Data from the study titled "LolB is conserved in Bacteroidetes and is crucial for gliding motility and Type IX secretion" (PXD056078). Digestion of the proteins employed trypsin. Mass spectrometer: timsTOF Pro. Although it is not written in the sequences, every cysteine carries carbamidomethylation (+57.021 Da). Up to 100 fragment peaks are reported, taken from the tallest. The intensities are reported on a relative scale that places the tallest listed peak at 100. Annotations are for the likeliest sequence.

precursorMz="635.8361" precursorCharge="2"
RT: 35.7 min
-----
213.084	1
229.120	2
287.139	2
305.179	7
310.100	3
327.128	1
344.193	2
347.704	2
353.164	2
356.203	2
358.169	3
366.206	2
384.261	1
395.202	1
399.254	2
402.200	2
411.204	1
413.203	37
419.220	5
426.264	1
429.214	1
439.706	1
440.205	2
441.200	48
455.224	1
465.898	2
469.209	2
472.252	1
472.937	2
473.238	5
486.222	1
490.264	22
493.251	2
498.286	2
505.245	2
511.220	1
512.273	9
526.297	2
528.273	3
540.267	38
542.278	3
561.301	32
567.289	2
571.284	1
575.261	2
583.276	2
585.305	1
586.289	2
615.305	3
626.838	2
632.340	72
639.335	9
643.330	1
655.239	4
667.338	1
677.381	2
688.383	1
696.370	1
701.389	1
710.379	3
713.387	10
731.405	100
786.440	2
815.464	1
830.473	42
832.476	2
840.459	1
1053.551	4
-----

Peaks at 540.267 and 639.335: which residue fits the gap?
They sit 99.068 apart, and that matches valine (V) (residue mass 99.068).

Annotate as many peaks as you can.
305.179 (y3 +TGK) | 419.220 (y4 +N) | 490.264 (y5 +A) | 561.301 (y6 +A) | 632.340 (y7 +A) | 731.405 (y8 +V) | 366.206 (y8^2) | 830.473 (y9 +V) | 213.084 (b2 +[Gln->pyro-Glu]-QT) | 441.200 (b4 +DL) | 540.267 (b5 +V) | 639.335 (b6 +V) | 710.379 (b7 +A) | 402.200 (y4-NH3) | 472.252 (y5-H2O) | 473.238 (y5-NH3) | 615.305 (y7-NH3) | 713.387 (y8-H2O) | 310.100 (b3-H2O) | 413.203 (a4) | 512.273 (a5) | 626.838 (prec-H2O^2) | 229.120 (internal DL)

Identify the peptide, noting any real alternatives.
1. [Gln->pyro-Glu]-QTDLVVAAANTGK, probability 0.99